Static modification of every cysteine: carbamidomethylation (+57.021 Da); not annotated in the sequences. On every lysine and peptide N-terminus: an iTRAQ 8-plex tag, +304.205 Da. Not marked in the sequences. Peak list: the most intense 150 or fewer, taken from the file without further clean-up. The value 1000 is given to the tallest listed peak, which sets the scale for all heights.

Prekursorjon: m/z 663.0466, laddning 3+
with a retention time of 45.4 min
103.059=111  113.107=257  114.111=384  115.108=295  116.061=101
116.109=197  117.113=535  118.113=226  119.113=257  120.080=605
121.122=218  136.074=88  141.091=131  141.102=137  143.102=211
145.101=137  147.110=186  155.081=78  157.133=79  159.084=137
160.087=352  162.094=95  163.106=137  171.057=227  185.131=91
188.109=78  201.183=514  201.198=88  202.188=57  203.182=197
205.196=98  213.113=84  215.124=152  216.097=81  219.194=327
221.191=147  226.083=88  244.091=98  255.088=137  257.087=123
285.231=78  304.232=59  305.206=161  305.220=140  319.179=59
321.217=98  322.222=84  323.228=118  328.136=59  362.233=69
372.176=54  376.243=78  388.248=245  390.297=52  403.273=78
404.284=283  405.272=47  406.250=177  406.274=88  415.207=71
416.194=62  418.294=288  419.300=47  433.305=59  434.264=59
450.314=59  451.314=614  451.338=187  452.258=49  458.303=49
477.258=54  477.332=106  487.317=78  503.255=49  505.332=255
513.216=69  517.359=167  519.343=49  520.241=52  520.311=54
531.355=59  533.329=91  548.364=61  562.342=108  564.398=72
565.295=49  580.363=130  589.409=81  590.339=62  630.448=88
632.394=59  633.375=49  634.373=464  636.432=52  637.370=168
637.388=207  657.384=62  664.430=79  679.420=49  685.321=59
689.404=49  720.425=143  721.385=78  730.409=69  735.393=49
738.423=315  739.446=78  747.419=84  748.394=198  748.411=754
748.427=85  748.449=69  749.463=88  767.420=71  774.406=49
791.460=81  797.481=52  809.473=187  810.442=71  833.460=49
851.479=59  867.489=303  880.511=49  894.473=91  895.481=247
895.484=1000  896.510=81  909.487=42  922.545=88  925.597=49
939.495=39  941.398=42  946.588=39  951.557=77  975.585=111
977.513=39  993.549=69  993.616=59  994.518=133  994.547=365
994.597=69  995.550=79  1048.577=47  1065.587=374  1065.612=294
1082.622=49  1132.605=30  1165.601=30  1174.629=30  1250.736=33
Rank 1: TVENFVALATGEK
Chance of being right: 0.99
Modified residues: only the fixed ones
Elemental formula: C75[13C]14H147N21[15N]2O27
Theoretical neutral mass: 1986.1247 Da
Matched intensity: 41%
Bonds covered: 11 of 12
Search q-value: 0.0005
Marked peaks:
| m/z | ion |
|---|---|
| 451.314 | y(1) |
| 580.363 | y(2) |
| 637.388 | y(3) |
| 738.423 | y(4) |
| 809.473 | y(5) |
| 922.545 | y(6) |
| 505.332 | b(2) |
| 634.373 | b(3) |
| 748.411 | b(4) |
| 895.484 | b(5) |
| 994.547 | b(6) |
| 1065.587 | b(7) |
| 433.305 | y(1)-H2O |
| 562.342 | y(2)-H2O |
| 720.425 | y(4)-H2O |
| 791.460 | y(5)-H2O |
| 975.585 | y(7)-H2O |
| 487.317 | b(2)-H2O |
| 730.409 | b(4)-H2O |
| 977.513 | b(6)-NH3 |
| 1048.577 | b(7)-NH3 |
| 477.332 | a(2) |
| 867.489 | a(5) |
| 657.384 | precursor-NH3^3 |
| 113.107 | reporter ion |
| 114.111 | reporter ion |
| 115.108 | reporter ion |
| 116.109 | reporter ion |
| 117.113 | reporter ion |
| 118.113 | reporter ion |
| 119.113 | reporter ion |
| 121.122 | reporter ion |
| 995.550 | b(6) isotope |

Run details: The sample material stems from Mus musculus. Recorded for this sample: material: cultured fibroblast cells; time: 24 h treatment; medium: DMEM with 10% fetal bovine serum; mixed in run: normal NIH-3T3 and Ras-transformed NIH-3T3 cells treated with vehicle (DMSO), geldanamycin, PU-H71 or pochoxime A. Peptides were produced with trypsin as the protease. The instrument was TripleTOF 5600.